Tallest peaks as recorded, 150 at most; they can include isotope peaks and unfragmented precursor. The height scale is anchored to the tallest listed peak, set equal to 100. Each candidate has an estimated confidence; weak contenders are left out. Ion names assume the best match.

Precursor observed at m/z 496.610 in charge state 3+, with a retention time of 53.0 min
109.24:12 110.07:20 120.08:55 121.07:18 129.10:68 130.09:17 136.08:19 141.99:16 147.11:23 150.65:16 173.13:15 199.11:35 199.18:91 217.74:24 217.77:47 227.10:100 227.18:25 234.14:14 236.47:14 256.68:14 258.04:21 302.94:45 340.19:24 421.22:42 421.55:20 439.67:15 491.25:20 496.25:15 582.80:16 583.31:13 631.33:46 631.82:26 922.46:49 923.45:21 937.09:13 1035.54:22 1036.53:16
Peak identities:
129.10: y1-18
130.09: y1-17
147.11: y1
199.18: a2
227.18: b2
234.14: y2
340.19: internal IPE
421.22: y12^3+
421.55: y12^3+ 13C
491.25: y5
582.80: y11^2+
583.31: b11-18^2+
631.33: y12^2+
631.82: y12^2+ 13C
922.46: y9
1035.54: y10
1036.53: y10 13C
Rank 1: IIPEITAMKADASK
Confidence in the match: 99%
Alternative assignments: none in contention
Molecular formula: C65H114N16O21S
Calculated mass: 1486.8065 Da
Protein match: DNA topoisomerase 2-beta (TOP2B, Q02880)
Protein positions: 1242-1255
Taxon: Homo sapiens
Measured neutral mass: 1486.808 Da

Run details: Derived from Homo sapiens. Affinity purification–mass spectrometry to identify interaction partners of the histone acetyltransferase KAT6A. FLAG-HA-tagged wild-type KAT6A, a winged helix WH1 KQ-AA DNA-binding mutant and a FLAG-HA-GFP control were stably expressed in HEK293 cells and immunoprecipitated, in biological triplicates. Enzyme used for proteolysis: trypsin. Instrument: Q Exactive HF, HCD.